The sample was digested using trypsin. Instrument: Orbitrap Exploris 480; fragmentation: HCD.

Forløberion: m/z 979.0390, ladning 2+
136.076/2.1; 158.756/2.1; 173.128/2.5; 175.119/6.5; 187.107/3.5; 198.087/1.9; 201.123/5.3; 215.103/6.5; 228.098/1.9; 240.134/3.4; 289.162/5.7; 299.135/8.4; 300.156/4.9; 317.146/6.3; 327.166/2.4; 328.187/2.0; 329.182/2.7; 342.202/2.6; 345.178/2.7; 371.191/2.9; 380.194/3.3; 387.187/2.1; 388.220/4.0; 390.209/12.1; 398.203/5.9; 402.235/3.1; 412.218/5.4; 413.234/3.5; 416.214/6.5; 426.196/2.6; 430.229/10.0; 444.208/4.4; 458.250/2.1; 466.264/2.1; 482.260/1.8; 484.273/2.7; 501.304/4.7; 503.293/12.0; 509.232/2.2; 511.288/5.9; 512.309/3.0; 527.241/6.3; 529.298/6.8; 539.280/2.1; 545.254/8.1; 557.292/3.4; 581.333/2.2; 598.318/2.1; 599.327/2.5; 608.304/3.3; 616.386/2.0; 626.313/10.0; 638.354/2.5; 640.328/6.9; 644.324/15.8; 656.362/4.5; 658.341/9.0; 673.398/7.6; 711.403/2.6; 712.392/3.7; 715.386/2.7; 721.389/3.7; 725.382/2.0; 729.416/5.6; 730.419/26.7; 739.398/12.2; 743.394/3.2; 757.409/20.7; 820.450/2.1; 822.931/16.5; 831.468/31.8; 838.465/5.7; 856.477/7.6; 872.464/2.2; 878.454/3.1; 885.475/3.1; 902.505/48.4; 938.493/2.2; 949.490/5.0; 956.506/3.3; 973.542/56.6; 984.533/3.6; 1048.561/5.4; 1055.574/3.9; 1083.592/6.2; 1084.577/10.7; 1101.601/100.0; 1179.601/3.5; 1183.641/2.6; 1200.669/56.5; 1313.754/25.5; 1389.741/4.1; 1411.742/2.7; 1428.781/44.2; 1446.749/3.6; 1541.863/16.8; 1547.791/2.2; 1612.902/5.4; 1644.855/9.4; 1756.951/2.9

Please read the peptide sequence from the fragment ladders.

The neutral mass of the precursor (m/z 979.0390, 2+) is 1956.063 Da.

y ladder (C-terminus first), start = water + proton (19.018):
y1 175.119: +156.101 = R
y2 289.162: +114.043 = N
y3 390.209: +101.047 = T
y4 503.293: +113.084 = L/I
y6 673.398: +170.105 = a gap consistent with A + V, or G + L/I
y7 730.419: +57.021 = G
y8 831.468: +101.049 = T
y9 902.505: +71.037 = A
y10 973.542: +71.037 = A
y11 1101.601: +128.059 = Q
y12 1200.669: +99.068 = V
y13 1313.754: +113.085 = L/I
y14 1428.781: +115.027 = D
y15 1541.863: +113.082 = L/I
y16 1612.902: +71.039 = A
y18 1756.951: +144.049 = a gap consistent with G + S
The whole peptide (MH+) lies 200.12 above the last y ion, matching a gap consistent with L/I + S, or T + V

b ladder, starting at 1.007 for a proton, read from the N-terminus:
b2 201.123: +200.116 = a gap consistent with L/I + S, or T + V
b4 345.178: +144.055 = a gap consistent with G + S
b5 416.214: +71.036 = A
b6 529.298: +113.084 = L/I
b7 644.324: +115.026 = D
b8 757.409: +113.085 = L/I
b9 856.477: +99.068 = V
b10 984.533: +128.056 = Q
b11 1055.574: +71.041 = A

Sequence with mass gaps: (200.116 Da)(144.055 Da)ALDLVQAATG(170.105 Da)LTNR. Mass does not tell L from I, so L stands for either.

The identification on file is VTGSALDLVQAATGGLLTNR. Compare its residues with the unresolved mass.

- VT: calculated 200.116, observed 200.116
- GS: calculated 144.053, observed 144.055
- GL: calculated 170.106, observed 170.105
The whole peptide comes to 1956.064 Da, against 1956.063 measured.

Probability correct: 99%
Peak labels: y1+ (175.12); y2+ (289.16); y3+ (390.21); y4+ (503.29); y6+ (673.40); y7+ (730.42); y8+ (831.47); y9+ (902.51); y10+ (973.54); y11+ (1101.60); y12+ (1200.67); y13+ (1313.75); y14+ (1428.78); y15+ (1541.86); y16+ (1612.90); y18+ (1756.95); b2+ (201.12); b4+ (345.18); b5+ (416.21); b6+ (529.30); b7+ (644.32); b8+ (757.41); b9+ (856.48); b10+ (984.53); b11+ (1055.57); y9-NH3+ (885.48); y11-H2O+ (1083.59); y11-NH3+ (1084.58); y12-NH3+ (1183.64); y14-NH3+ (1411.74); b3-H2O+ (240.13); b4-H2O+ (327.17); b5-H2O+ (398.20); b6-H2O+ (511.29); b7-H2O+ (626.31); b8-H2O+ (739.40); b9-H2O+ (838.47); a2+ (173.13); a5+ (388.22); a6+ (501.30); a8+ (729.42); internal-ALD (300.16); internal-TGSA (317.15); internal-DLV (328.19); internal-LTN (329.18); internal-LDL (342.20); internal-SALD (387.19)